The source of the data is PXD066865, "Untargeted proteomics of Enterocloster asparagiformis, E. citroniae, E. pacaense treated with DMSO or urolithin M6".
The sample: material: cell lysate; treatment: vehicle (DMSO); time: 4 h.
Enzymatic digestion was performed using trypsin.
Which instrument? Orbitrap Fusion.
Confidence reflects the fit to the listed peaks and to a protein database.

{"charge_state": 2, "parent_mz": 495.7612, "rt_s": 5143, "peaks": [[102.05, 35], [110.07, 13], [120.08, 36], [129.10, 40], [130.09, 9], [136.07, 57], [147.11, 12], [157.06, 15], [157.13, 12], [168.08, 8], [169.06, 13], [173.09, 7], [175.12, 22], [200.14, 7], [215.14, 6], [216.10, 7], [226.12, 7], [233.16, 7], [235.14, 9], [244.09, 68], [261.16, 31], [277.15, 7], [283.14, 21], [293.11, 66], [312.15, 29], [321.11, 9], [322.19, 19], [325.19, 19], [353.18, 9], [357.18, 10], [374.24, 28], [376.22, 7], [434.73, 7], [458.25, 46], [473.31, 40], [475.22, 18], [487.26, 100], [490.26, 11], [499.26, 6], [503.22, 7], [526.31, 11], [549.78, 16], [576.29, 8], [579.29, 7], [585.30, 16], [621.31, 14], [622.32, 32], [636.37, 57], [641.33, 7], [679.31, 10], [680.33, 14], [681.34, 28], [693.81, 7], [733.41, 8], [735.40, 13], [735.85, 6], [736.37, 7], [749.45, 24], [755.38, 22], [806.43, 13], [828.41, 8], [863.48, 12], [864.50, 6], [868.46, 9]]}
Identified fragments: 487.26 p-NH3^2 | 136.07 imm Y | 458.25 y3 | 175.12 y1 | 621.31 y4 | 169.06 b2-NH3 | 353.18 b4-NH3 | 168.08 b2-H2O
What it could be:
#1 QGALYPWR [0.90]
Mods: none
Chemical formula: C47H67N13O11
Explained intensity: 22%
Bonds covered: 3 of 7
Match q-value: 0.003
Protein's organism: [Clostridium] asparagiforme
Precursor neutral mass: 989.508 Da
Residues whose order the peaks leave open: Q1-L4, P6-W7